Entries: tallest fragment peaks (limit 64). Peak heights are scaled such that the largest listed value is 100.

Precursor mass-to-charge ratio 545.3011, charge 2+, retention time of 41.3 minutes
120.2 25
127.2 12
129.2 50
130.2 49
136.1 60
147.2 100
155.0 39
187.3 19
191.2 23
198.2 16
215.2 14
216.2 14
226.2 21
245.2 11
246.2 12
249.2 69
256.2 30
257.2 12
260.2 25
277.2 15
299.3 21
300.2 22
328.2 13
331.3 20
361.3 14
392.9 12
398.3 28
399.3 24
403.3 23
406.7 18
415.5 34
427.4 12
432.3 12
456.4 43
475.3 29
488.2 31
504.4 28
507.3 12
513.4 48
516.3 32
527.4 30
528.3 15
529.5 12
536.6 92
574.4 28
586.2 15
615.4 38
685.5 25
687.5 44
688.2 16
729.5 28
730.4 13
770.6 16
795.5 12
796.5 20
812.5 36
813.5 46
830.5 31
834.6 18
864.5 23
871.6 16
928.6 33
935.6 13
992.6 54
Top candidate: PGTM[Oxidation]LVNTIK - 0.99
Modifications: oxidation on M4
Elemental formula: C47H84N12O15S
Calculated monoisotopic mass: 1088.5900 Da
Matched intensity: 43%
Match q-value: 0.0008
Measured neutral mass: 1088.588 Da
Identified fragments: 127.2 = a2, 129.2 = y1-H2O, 147.2 = y1, 155.0 = b2, 256.2 = b3, 260.2 = y2, 361.3 = y3, 403.3 = b4, 475.3 = y4, 516.3 = b5, 536.6 = parent-H2O 2+, 574.4 = y5, 615.4 = b6, 687.5 = y6, 729.5 = b7, 730.4 = b7 13C, 812.5 = b8-H2O, 830.5 = b8, 834.6 = y7, 935.6 = y8, 992.6 = y9

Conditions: Experimental condition: organism: Salmonella enterica serovar Typhimurium; material: cells; medium: M9CA medium with glucose. Enzyme used for proteolysis: trypsin. Instrument of acquisition: Orbitrap Fusion Lumos. Fragments were measured at unit resolution, so match them within 0.5 m/z.